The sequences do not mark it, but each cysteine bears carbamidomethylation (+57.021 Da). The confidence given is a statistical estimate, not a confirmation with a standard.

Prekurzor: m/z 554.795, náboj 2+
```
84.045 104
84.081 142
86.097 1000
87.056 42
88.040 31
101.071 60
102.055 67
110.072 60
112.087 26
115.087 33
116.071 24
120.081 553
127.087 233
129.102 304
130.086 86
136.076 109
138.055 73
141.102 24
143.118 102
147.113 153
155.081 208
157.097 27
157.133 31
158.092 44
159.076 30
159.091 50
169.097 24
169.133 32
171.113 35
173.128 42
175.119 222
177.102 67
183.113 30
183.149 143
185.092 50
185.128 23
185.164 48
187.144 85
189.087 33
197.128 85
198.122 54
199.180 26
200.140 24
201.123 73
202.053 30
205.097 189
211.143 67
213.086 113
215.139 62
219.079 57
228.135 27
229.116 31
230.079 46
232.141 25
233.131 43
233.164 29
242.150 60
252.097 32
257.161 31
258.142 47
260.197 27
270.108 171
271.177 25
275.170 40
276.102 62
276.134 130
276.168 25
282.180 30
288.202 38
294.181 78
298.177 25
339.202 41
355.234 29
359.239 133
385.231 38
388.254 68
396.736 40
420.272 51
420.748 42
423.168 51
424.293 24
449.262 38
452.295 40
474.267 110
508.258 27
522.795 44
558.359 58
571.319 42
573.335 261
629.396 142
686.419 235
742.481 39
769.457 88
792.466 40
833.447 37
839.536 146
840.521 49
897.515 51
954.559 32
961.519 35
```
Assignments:
ion	m/z
y1	175.119
y2	288.202
y3	359.239
y4	474.267
y5	573.335
y6	686.419
y7	833.447
y9	961.519
b2	205.097
b3	276.134
b4	423.168
y1-NH3	158.092
y2-NH3	271.177
y7-CH4SO	769.457
y9-CH4SO	897.515
b6-CH4SO	571.319
a2	177.102
p-CH4SO 2+	522.795
internal GAM(+15.99)	276.102
Imm-L/I	86.097
Imm-D	88.040
Imm-R-NH3	112.087
Imm-F	120.081
ID: FGAM(+15.99)IVDALR, very high, 99%
Mods: oxidation on M4
Monoisotopic mass: 1107.5747 Da
Matched intensity: 42%
Cleavages seen: 9 of 9
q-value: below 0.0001
Precursor neutral mass: 1107.575 Da

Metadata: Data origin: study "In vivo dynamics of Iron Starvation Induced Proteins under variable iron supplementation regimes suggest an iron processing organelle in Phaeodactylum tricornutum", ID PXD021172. Organism: Phaeodactylum tricornutum. Proteins were proteolysed with trypsin. Which instrument? Q Exactive Plus.